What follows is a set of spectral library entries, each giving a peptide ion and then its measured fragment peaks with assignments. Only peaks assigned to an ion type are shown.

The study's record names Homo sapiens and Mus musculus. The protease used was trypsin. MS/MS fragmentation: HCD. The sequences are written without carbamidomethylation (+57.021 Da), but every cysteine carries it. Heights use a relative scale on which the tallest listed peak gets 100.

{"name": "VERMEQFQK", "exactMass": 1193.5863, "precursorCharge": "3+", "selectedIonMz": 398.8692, "ions": [[120.081, 70.51, "immonium F"], [129.102, 96.83, "y1-18"], [130.086, 73.68, "y1-17"], [147.113, 100.00, "y1"], [193.114, 6.88, "b3(2+)"], [201.123, 30.27, "a2"], [229.119, 11.98, "b2"], [257.161, 14.51, "y2-18"], [258.144, 25.15, "y2-17"], [275.172, 8.34, "y2"], [276.134, 8.75, "internal QF"], [286.151, 15.33, "internal ER"], [385.218, 10.66, "b3"], [422.239, 11.93, "y3"], [475.232, 12.73, "y7-17(2+)"], [483.742, 24.13, "y7(2+)"], [533.271, 11.54, "y4-17"], [539.263, 19.15, "y8-18(2+)"], [539.753, 41.72, "y8-17(2+)"], [545.251, 8.37, "internal RMEQ"], [546.234, 17.85, "internal ERME"], [548.265, 96.68, "y8(2+)"], [550.295, 7.12, "y4"], [645.304, 10.25, "b5"], [773.360, 12.36, "b6"], [793.364, 20.75, "y6-17"]]}
Reliability: 0.99

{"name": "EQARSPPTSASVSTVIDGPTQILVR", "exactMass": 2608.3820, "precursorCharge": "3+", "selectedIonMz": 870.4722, "ions": [[159.077, 8.25, "internal SA"], [167.082, 6.73, "internal SP-18"], [175.118, 23.35, "y1"], [185.093, 5.26, "internal SP"], [201.123, 17.54, "internal TV"], [274.188, 8.10, "y2"], [434.214, 6.73, "b8(2+)"], [485.245, 7.07, "b4"], [504.249, 8.82, "b10-18(2+)"], [504.744, 5.25, "b10-17(2+)"], [513.254, 10.64, "b10(2+)"], [547.765, 49.05, "b11-18(2+)"], [556.772, 30.93, "b11(2+)"], [572.283, 6.40, "b5"], [597.299, 47.07, "b12-18(2+)"], [640.813, 10.66, "b13-18(2+)"], [649.817, 6.54, "b13(2+)"], [691.342, 16.33, "b14-18(2+)"], [740.877, 11.11, "b15-18(2+)"], [806.409, 7.83, "b16(2+)"], [826.514, 34.67, "y7"], [883.538, 82.81, "y8"], [954.453, 8.17, "b9"], [982.471, 5.67, "b20-18(2+)"], [998.563, 82.08, "y9"], [1008.469, 7.06, "b10-17"], [1025.497, 10.88, "b10"], [1094.515, 21.47, "b11-18"], [1111.644, 100.00, "y10"], [1210.706, 14.75, "y11"], [1211.614, 18.37, "b12"], [1311.752, 10.94, "y12"], [1381.656, 7.80, "b14-18"], [1398.785, 20.32, "y13"]]}
Reliability: 0.90

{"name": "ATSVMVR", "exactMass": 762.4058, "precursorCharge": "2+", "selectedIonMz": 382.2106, "ions": [[145.097, 43.31, "a2"], [155.081, 10.83, "b2-18"], [158.092, 2.10, "y1-17"], [159.113, 14.15, "internal SV-28"], [161.092, 5.35, "internal TS-28"], [171.077, 1.73, "internal TS-18"], [173.092, 22.66, "b2"], [175.119, 18.05, "y1"], [187.108, 6.14, "internal SV"], [189.087, 5.38, "internal TS"], [203.121, 4.19, "internal VM-28"], [231.117, 4.19, "internal VM"], [242.113, 6.02, "b3-18"], [257.160, 3.53, "y2-17"], [274.188, 10.10, "y2"], [287.162, 1.88, "y5-18(2+)"], [318.148, 4.39, "internal SVM"], [388.203, 6.89, "y3-17"], [405.228, 45.31, "y3"], [504.296, 24.94, "y4"], [573.316, 3.97, "y5-18"], [591.327, 100.00, "y5"], [692.378, 10.97, "y6"]]}
Reliability: 0.99